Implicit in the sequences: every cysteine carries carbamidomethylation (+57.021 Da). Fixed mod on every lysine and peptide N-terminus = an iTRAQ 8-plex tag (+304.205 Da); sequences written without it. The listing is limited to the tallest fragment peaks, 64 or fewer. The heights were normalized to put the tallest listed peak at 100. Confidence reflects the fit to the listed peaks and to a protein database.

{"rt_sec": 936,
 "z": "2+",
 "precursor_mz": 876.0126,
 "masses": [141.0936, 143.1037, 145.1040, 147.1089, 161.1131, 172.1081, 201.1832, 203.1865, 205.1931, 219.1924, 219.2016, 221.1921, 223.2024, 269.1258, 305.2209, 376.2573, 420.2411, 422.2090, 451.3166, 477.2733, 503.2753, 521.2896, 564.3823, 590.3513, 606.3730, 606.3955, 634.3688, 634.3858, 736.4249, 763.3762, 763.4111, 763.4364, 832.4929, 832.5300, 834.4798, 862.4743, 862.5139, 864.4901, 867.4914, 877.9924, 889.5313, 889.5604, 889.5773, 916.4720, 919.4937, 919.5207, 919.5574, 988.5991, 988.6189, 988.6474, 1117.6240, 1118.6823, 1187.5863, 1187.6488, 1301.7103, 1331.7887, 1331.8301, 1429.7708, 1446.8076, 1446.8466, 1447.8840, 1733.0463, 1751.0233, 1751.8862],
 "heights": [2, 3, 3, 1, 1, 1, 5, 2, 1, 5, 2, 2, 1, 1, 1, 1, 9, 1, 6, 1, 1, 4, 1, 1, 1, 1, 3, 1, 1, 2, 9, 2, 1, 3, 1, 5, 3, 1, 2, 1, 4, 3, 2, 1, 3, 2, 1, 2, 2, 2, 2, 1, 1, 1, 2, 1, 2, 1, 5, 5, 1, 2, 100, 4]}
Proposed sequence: DTIEVGPGNLK (99%)
Molecular formula: C63[13C]14H131N19[15N]2O24
Calculated mass: 1750.0086 Da
Precursor mass error: +1.2 ppm
Backbone bonds with an ion: 7 of 10
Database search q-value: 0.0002
Observed mass: 1750.011 Da
Order not shown by the fragments: P7-L10
Ions assigned:
ion	m/z
internal PGN	269.13
b1	420.24
y1	451.32
b2-18	503.28
b2	521.29
a3	606.37
b3	634.37
b4	763.41
y5	832.53
a5	834.48
b5	862.47
p-17^2	867.49
y6	889.53
b6	919.49
y7	988.62
y10	1331.79

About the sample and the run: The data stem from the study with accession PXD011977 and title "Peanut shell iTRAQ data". The sample was obtained from Arachis hypogaea. Sample conditions: run type: fraction series; material: shell; extract: high-pH reversed-phase peptide fraction; itraq channels: mixed treatment conditions. Proteins were subjected to digestion with trypsin. MS used: TripleTOF 5600.